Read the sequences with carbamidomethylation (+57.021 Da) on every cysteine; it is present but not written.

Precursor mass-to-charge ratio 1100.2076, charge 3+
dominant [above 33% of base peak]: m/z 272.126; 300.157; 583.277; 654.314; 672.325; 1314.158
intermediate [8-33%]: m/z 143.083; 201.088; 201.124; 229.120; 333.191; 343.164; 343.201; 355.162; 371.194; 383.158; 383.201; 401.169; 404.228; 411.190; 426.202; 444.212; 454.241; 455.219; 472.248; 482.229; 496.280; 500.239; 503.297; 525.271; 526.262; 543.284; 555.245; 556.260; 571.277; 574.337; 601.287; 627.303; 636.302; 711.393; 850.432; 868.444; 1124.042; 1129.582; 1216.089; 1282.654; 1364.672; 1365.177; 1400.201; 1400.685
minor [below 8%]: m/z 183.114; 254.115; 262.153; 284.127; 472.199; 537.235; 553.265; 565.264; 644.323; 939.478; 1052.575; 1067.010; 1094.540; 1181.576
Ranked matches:
1) VEAAEATPVALDSDTSGAENAAVSAM(ox)LHAVAASR, 90%
Modified residues: oxidation on M26 | Molecular formula: C136H224N40O53S | Theoretical neutral mass: 3297.5783 Da | Explained intensity: 69% | Cleavages seen: 16 of 33 | From protein: Coiled-coil domain-containing protein 97 (CCDC97, Q96F63) | Location: 41-74 | Order not shown by the fragments: V1-E2, P8-V9, D12-V23, S24-L27, S33-R34
Interpreted peaks: [(654.31, "b7-H2O"), (1314.16, "y27^2+"), (672.33, "b7"), (300.16, "b3"), (272.13, "EAA internal"), (229.12, "b2"), (571.28, "b6"), (500.24, "b5"), (201.09, "EA internal"), (1129.58, "y11"), (1365.18, "y28^2+ isotope"), (371.19, "b4"), (404.23, "y4"), (543.28, "a6"), (201.12, "a2"), (343.16, "AAEA internal"), (711.39, "y7"), (574.34, "y6"), (1282.65, "y13-NH3"), (496.28, "PVALD internal"), (1364.67, "y28^2+"), (503.30, "y5"), (482.23, "b5-H2O"), (850.43, "b9-H2O"), (143.08, "AA internal"), (1216.09, "y25^2+"), (401.17, "EAAE internal"), (1400.20, "y29^2+"), (868.44, "b9"), (333.19, "y3"), (343.20, "a4"), (939.48, "b10"), (254.12, "EAA-H2O internal"), (1094.54, "p-NH3^3+"), (262.15, "y2"), (1052.58, "b11"), (553.27, "b6-H2O")]

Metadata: Taxon: Homo sapiens. Digest: trypsin. Tandem mass spectra were obtained by HCD.